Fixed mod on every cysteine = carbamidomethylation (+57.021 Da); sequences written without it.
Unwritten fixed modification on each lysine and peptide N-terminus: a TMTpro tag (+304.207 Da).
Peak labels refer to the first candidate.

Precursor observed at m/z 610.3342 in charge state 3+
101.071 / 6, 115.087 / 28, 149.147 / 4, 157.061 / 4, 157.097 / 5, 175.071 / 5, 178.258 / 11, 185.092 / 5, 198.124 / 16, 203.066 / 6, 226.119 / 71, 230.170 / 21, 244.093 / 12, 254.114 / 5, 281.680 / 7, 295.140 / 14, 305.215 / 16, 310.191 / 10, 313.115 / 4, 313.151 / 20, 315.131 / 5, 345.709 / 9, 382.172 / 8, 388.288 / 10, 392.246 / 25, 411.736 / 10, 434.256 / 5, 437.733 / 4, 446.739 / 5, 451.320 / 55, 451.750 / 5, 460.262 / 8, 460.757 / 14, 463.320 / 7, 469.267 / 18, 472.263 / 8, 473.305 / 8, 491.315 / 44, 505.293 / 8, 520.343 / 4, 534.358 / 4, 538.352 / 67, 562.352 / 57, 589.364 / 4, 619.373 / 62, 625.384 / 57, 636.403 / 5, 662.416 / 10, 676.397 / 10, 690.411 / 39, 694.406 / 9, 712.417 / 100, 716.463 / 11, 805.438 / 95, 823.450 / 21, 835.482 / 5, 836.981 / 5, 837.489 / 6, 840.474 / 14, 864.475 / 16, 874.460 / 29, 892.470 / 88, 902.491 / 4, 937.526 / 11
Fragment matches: 451.320 y1 | 538.352 y2 | 625.384 y3 | 712.417 y4 | 840.474 y5 | 937.526 y6 | 469.267 y6++ | 392.246 b1 | 491.315 b2 | 562.352 b3 | 619.373 b4 | 690.411 b5 | 805.438 b6 | 892.470 b7 | 520.343 y2-H2O | 694.406 y4-H2O | 823.450 y5-NH3 | 411.736 y5-H2O++ | 460.262 y6-H2O++ | 460.757 y6-NH3++ | 473.305 b2-H2O | 874.460 b7-H2O | 463.320 a2 | 534.358 a3 | 662.416 a5 | 864.475 a7 | 157.061 int(SS-H2O) | 157.097 int(SP-CO) | 175.071 int(SS) | 185.092 int(SP) | 198.124 int(PQ-CO) | 203.066 int(DS) | 226.119 int(PQ) | 244.093 int(GAD) | 295.140 int(SPQ-H2O) | 313.151 int(SPQ) | 315.131 int(AGAD) | 101.071 Q immonium | 305.215 cleaved tag
Putative peptide: SVAGADSPQSSSK [99%]
PTMs: only the fixed ones | Calculated mass: 1827.9824 Da | Matched intensity: 84% | Cleavages seen: 12 of 12 | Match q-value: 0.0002 | Neutral mass: 1827.981 Da | Residues the ladder does not order: none

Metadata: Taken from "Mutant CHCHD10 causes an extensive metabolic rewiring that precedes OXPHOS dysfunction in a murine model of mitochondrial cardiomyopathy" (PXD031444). The sample originates from Mus musculus. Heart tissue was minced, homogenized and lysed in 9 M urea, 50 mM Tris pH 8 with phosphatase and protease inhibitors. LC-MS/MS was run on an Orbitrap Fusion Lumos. Experimental condition: material: heart. The peptides result from digestion with trypsin. Instrument used: Orbitrap Fusion Lumos. Fragmentation used: HCD.